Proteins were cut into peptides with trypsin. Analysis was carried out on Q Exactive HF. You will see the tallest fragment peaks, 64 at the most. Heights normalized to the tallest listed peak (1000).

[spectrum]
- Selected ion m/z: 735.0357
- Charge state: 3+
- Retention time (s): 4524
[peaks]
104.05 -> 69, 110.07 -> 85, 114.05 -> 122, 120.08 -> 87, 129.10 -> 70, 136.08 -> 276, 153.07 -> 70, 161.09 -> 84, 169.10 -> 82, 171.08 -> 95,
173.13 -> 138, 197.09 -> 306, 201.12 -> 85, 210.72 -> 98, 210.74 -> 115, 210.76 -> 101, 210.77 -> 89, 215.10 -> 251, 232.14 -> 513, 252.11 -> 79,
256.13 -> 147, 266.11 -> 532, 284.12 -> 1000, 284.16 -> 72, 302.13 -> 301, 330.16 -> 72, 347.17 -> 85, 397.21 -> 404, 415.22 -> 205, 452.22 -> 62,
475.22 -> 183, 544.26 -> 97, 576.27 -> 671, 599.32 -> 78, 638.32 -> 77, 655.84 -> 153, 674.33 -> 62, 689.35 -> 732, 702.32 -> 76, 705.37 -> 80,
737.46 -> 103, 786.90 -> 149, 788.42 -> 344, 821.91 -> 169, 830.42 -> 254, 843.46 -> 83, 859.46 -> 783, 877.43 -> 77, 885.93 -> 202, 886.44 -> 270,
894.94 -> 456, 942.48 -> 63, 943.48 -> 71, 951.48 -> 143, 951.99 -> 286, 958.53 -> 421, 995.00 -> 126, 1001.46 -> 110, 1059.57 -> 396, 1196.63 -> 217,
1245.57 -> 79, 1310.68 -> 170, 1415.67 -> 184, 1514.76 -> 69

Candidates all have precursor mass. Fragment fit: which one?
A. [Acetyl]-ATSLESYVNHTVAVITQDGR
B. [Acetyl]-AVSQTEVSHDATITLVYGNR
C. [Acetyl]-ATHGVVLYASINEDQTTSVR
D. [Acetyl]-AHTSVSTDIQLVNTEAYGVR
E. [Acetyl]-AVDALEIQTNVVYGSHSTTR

A
Matching b and y ions: 25 for A, 1 for B, 3 for C, 1 for D and 2 for E.

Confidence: near certain
Assignments:
Imm-H: 110.07
b1: 114.05
Imm-Y: 136.08
int SL-28: 173.13
b2-18: 197.09
int SL: 201.12
b2: 215.10
y2: 232.14
int NH: 252.11
b3-18: 284.12
b3: 302.13
int SLE: 330.16
y3: 347.17
b4-18: 397.21
b4: 415.22
int VNHT: 452.22
y4: 475.22
b5: 544.26
y5: 576.27
y12^2: 655.84
y6: 689.35
y13^2: 705.37
y14^2: 786.90
y7: 788.42
y15-17^2: 821.91
y15^2: 830.42
y8: 859.46
y16-18^2: 885.93
y16-17^2: 886.44
y16^2: 894.94
y17-18^2: 942.48
y17^2: 951.48
y9: 958.53
y18^2: 995.00
y10: 1059.57
y11: 1196.63
b11: 1245.57
y12: 1310.68
b13: 1415.67